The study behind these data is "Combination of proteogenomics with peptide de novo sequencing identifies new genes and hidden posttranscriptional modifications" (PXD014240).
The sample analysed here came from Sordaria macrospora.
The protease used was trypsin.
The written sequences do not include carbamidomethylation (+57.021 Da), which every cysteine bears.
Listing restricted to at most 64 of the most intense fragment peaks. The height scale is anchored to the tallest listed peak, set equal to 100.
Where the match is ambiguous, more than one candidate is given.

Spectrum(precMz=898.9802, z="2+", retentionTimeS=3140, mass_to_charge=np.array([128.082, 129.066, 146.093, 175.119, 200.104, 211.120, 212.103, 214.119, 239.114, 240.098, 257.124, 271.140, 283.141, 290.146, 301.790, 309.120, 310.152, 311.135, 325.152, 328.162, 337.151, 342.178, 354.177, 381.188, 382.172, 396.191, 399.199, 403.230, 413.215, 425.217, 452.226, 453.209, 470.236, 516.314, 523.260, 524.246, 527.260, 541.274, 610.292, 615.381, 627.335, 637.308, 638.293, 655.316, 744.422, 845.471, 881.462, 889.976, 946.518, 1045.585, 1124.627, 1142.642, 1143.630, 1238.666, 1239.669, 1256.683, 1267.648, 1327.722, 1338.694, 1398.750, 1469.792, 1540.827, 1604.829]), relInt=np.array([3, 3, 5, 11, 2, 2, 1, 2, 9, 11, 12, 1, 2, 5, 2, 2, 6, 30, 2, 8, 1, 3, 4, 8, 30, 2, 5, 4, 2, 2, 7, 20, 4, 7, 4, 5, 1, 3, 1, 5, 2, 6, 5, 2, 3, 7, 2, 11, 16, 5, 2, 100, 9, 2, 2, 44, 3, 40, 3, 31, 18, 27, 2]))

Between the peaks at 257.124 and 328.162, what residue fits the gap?
The gap equals 71.038 and corresponds to alanine (A), which has a residue mass of 71.037.

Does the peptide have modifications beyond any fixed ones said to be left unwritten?
No, none.

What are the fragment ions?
{"175.119": "y(1)", "200.104": "int. QA", "212.103": "int. NP", "214.119": "int. AAA", "239.114": "b(2)-H2O", "240.098": "b(2)-NH3", "257.124": "b(2)", "271.140": "int. QAA", "283.141": "int. ANP", "290.146": "y(2)", "310.152": "b(3)-H2O", "311.135": "b(3)-NH3", "328.162": "b(3)", "342.178": "int. QAAA", "354.177": "int. AANP", "381.188": "b(4)-H2O", "382.172": "b(4)-NH3", "399.199": "b(4)", "403.230": "y(3)", "452.226": "b(5)-H2O", "453.209": "b(5)-NH3", "470.236": "b(5)", "516.314": "y(4)", "523.260": "b(6)-H2O", "524.246": "b(6)-NH3", "541.274": "b(6)", "615.381": "y(5)", "627.335": "int. PVTTEV", "637.308": "b(7)-H2O", "638.293": "b(7)-NH3", "655.316": "b(7)", "744.422": "y(6)", "845.471": "y(7)", "889.976": "precursor-H2O 2+", "946.518": "y(8)", "1045.585": "y(9)", "1124.627": "y(10)-H2O", "1142.642": "y(10)", "1238.666": "y(11)-H2O", "1239.669": "y(11)-H2O iso1", "1256.683": "y(11)", "1327.722": "y(12)", "1398.750": "y(13)", "1469.792": "y(14)", "1540.827": "y(15)", "1604.829": "b(16)-H2O"}

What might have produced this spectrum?
QQAAAANPVTTEVLIDR
Probability: 0.99